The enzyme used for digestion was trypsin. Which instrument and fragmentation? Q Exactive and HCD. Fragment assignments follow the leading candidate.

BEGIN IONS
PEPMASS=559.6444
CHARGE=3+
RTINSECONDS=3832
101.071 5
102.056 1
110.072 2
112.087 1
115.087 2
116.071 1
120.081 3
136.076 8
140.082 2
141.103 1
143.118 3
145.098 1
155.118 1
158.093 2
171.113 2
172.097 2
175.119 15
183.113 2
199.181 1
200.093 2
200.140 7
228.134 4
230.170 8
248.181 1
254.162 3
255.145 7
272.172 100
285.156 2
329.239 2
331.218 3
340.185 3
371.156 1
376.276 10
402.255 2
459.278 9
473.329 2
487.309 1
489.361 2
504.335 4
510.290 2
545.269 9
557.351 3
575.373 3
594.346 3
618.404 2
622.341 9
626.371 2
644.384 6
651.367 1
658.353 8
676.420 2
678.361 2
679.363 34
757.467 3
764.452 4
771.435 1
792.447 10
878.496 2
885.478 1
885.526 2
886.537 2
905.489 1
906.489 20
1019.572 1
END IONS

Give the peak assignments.
175.12 is y1 +R, 272.17 is y2 +P, 545.27 is y5 +GTD, 658.35 is y6 +L, 771.44 is y7 +I, 885.48 is y8 +N, 331.22 is b1 +[TMT6plex]-T, 402.26 is b2 +A, 459.28 is b3 +G, 622.34 is b4 +Y, 679.36 is b5 +G, 792.45 is b6 +I, 906.49 is b7 +N, 1019.57 is b8 +I, 158.09 is y1-NH3, 254.16 is y2-H2O, 255.15 is y2-NH3, 594.35 is a4, 651.37 is a5, 764.45 is a6, 878.50 is a7, 143.12 is internal-GI-CO, 171.11 is internal-GI, 200.14 is internal-IN-CO, 228.13 is internal-IN, 285.16 is internal-GIN, 371.16 is internal-GTDP, 112.09 is imm R-NH3, 136.08 is imm Y, 230.17 is cleaved tag

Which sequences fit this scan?
[TMT6plex]-TAGYGINILGTDPR (very strong, 99%)

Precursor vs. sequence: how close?
Theory gives m/z 559.6438; the error is then +1.0 ppm.